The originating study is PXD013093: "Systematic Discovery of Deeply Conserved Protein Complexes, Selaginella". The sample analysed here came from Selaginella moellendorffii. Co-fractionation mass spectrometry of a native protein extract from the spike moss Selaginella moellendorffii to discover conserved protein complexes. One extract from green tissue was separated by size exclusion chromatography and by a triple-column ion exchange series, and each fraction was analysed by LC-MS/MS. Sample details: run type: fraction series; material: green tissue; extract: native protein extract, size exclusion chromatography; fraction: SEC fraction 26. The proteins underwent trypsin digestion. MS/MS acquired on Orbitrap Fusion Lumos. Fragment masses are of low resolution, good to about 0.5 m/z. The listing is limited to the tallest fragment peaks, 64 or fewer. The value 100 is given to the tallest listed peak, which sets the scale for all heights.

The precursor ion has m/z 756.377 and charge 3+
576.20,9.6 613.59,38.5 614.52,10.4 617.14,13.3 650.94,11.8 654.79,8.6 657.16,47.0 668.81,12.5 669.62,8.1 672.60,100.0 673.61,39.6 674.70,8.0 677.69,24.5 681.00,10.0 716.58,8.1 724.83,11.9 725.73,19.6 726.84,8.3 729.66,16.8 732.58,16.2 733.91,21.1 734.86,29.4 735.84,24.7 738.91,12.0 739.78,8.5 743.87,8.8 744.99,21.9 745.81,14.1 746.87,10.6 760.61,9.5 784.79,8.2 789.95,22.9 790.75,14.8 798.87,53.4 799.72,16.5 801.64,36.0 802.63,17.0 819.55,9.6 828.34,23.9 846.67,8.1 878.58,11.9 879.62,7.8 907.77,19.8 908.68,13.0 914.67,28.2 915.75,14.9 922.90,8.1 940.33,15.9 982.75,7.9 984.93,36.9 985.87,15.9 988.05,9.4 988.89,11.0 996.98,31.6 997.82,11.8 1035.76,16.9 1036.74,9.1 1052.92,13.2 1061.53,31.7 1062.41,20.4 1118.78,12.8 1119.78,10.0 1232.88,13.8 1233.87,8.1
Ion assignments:
y5	672.60
y6	801.64
y7	914.67
y9	1118.78
y10	1232.88
y10 2+	617.14
y11 2+	681.00
y13 2+	828.34
b5	613.59
b6	760.61
b8	1035.76
b11 2+	677.69
b13 2+	798.87
b15 2+	940.33
b16 2+	996.98
y16-H2O 2+	982.75
a6	732.58
b5 isotope	614.52
y5 isotope	673.61
y6 isotope	802.63
y7 isotope	915.75
b8 isotope	1036.74
y9 isotope	1119.78
y10 isotope	1233.87
Best hit: REDLVFFQNGM[Oxidation]LEPWLEK (0.99)
Modified residues: oxidation on M11
Intensity explained: 48%
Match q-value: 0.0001
Observed mass: 2266.109 Da